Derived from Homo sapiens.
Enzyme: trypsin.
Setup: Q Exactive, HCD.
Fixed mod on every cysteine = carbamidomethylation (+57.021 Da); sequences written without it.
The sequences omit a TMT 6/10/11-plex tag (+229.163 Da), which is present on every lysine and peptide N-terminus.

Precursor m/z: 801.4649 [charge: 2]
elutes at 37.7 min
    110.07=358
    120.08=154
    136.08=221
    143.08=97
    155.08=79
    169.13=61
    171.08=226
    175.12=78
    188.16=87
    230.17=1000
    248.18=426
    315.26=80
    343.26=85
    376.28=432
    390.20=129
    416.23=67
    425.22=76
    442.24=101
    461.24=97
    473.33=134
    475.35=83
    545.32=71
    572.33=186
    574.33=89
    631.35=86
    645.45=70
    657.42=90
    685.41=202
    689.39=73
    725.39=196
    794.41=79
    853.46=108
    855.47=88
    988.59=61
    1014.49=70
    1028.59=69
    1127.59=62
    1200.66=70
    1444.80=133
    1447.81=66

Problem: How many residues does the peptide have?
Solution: 10 amino acid residues.

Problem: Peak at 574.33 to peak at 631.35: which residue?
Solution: A residue mass of 57.02, that of glycine (G), matches the observed gap of 57.02.

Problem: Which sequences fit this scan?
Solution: {"CALGYYGIVK": "99%"}

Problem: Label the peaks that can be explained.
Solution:
ion	m/z
y1+	376.28
y2+	475.35
y4+	645.45
y7+	1028.59
b1+	390.20
b2+	461.24
b3+	574.33
b4+	631.35
b5+	794.41
b7+	1014.49
b8+	1127.59
immonium Y	136.08
intact tag	230.17

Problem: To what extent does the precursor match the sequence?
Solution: The calculated value is m/z 801.4599, and the resulting error is +6.2 ppm.

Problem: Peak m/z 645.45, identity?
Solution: Ion: y4+. m/z: 645.45. Corresponds to the last 4 residues (GIVK), charge 1+.

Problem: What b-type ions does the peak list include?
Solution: b1, b2, b3, b4, b5, b7 and b8.

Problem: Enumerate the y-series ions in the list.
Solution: y1, y2, y4 and y7.